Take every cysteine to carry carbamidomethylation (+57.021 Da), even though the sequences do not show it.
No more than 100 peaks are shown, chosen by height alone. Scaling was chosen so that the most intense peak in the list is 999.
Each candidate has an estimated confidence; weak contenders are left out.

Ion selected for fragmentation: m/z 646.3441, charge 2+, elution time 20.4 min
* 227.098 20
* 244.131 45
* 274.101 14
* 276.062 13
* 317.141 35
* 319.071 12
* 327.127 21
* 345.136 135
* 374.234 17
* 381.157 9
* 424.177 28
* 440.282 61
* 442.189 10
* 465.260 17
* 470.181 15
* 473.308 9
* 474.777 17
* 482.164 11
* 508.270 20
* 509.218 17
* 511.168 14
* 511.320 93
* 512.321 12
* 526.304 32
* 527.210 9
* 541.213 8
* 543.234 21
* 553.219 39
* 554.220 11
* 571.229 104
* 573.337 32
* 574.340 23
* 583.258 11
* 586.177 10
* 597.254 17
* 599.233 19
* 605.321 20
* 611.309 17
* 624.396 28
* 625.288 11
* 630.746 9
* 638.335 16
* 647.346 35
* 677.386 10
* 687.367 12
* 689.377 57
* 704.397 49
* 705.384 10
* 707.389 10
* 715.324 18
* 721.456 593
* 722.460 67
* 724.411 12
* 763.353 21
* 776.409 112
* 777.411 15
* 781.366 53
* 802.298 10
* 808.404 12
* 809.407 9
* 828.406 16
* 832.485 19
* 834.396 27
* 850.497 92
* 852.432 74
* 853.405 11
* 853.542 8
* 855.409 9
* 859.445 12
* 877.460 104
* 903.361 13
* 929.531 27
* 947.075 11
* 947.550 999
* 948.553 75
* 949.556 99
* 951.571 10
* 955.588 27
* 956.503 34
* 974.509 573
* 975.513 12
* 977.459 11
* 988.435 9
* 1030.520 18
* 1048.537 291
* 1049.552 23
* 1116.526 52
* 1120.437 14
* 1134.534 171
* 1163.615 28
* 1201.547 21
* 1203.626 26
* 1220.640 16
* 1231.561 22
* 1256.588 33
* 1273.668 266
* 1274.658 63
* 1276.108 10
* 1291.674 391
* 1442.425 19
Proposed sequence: AGDTPEPIAPVPK
Confidence: very strong
Modifications: none | Monoisotopic mass: 1290.6820 Da | Error: -6.4 ppm | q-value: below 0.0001 | Protein match: MICOS complex subunit MIC10 (PDIGIT_LOCUS13891, A0A9W4UT75) | Protein positions: 2-14 | Organism: Periconia digitata | Measured neutral mass: 1290.674 Da | Order taken from the database: D3-T4, P10-V11, P12-K13
Fragment annotation:
y4: 440.282
y5: 511.320
y6: 624.396
y7: 721.456
y8: 850.497
y9: 947.550
y11: 1163.615
y12: 1220.640
b4: 345.136
b5: 442.189
b6: 571.229
b8: 781.366
b11: 1048.537
y8-18: 832.485
y9-18: 929.531
y12-17: 1203.626
b4-18: 327.127
b5-18: 424.177
b6-18: 553.219
b8-18: 763.353
b9-18: 834.396
b11-18: 1030.520
a4: 317.141
a6: 543.234
p: 1291.674
GDT internal: 274.101
PEPIA internal: 508.270
PEPIAP internal: 605.321
y5 13C: 512.321
b6-18 13C: 554.220
y7 13C: 722.460
y9 13C: 948.553

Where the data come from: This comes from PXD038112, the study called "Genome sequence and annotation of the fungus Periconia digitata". The specimen is from Periconia digitata. Experimental condition: strain: Y3 (CNCM I-4278); material: mycelium. The digestion used trypsin. MS used: timsTOF Pro.